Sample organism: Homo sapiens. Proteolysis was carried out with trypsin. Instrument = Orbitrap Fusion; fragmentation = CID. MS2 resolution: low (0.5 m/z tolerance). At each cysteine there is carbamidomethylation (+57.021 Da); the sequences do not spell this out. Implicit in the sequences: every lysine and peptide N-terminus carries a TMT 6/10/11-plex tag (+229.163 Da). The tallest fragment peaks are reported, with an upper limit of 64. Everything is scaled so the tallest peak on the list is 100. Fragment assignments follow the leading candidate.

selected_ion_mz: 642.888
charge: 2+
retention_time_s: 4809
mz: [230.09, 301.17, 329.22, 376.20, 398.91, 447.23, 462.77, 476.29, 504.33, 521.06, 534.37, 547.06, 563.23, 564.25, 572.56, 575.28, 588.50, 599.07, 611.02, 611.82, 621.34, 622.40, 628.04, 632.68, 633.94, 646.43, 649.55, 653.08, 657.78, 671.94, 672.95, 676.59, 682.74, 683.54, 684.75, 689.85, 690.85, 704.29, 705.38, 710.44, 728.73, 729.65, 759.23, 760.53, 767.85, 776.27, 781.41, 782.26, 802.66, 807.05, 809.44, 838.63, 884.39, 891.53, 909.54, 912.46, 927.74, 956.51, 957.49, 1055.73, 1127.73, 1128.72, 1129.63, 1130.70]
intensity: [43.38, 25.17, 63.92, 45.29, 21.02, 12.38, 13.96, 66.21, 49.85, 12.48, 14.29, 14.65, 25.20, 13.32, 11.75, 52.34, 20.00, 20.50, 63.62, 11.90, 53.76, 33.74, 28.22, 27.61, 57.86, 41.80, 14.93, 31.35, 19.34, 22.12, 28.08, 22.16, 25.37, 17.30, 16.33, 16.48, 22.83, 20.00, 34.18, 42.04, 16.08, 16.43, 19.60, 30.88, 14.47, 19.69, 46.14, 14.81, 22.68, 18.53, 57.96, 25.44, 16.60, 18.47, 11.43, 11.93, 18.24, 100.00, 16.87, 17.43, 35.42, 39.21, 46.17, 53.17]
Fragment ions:
| m/z | ion |
|---|---|
| 376.20 | y1 |
| 447.23 | y2 |
| 504.33 | y3 |
| 575.28 | y4 |
| 646.43 | y5 |
| 809.44 | y6 |
| 956.51 | y7 |
| 329.22 | b1 |
| 476.29 | b2 |
| 710.44 | b4 |
| 781.41 | b5 |
| 909.54 | b7 |
| 621.34 | b3-H2O |
| 891.53 | b7-H2O |
| 301.17 | a1 |
| 633.94 | precursor-H2O^2 |
| 782.26 | b5 isotope |
| 957.49 | y7 isotope |
What it could be:
1. VFYAAGAK	99%
Modified residues: only the fixed ones; Elemental formula: C56[13C]8H99N11[15N]2O14; Calculated mass: 1283.7644 Da; Explained intensity: 42%; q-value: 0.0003; Measured neutral mass: 1283.761 Da